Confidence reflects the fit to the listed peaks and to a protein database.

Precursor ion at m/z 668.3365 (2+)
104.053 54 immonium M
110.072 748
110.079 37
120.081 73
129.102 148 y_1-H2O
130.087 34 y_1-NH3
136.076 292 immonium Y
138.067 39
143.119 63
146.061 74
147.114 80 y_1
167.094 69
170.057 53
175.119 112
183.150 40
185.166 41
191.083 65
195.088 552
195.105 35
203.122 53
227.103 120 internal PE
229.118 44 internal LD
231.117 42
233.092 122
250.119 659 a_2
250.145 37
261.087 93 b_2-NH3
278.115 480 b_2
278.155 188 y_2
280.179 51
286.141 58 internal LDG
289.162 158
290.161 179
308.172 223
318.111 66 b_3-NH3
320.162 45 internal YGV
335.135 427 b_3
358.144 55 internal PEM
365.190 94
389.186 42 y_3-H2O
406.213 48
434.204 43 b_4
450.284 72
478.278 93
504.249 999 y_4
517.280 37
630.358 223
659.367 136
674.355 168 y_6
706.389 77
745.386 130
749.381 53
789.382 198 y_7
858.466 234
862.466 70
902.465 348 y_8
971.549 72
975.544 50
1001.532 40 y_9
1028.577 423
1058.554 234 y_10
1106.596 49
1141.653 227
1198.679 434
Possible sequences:
1) NYGVLDGIPEMK, 99%
Mods: none
Formula: C59H94N14O19S
Share of listed intensity explained: 48%
Protein: Aminotransferase (ANACAC_01902, B0MEA7)
Position in protein: 78-89
Species: Anaerostipes caccae
Precursor neutral mass: 1334.658 Da
Residues the ladder does not order: N1-Y2, G7-I8, P9-E10
Further peaks fit a co-eluting peptide: HGIGIIDIVENR (2+), giving y_1 175.12, b_2 195.09, y_2 289.16, b_3 308.17, b_5 478.28, y_5 630.36, b_7 706.39, y_6 745.39, y_7 858.47, y_8 971.55, y_9 1028.58, y_10 1141.65, y_11 1198.68

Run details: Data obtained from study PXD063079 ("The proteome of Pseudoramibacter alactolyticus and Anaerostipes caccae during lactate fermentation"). Species listed for the study: Anaerostipes caccae and Pseudoramibacter alactolyticus. Conditions of this sample: material: cells; time: mid-exponential phase. Protease used: trypsin. Run on Q Exactive, fragmented with HCD.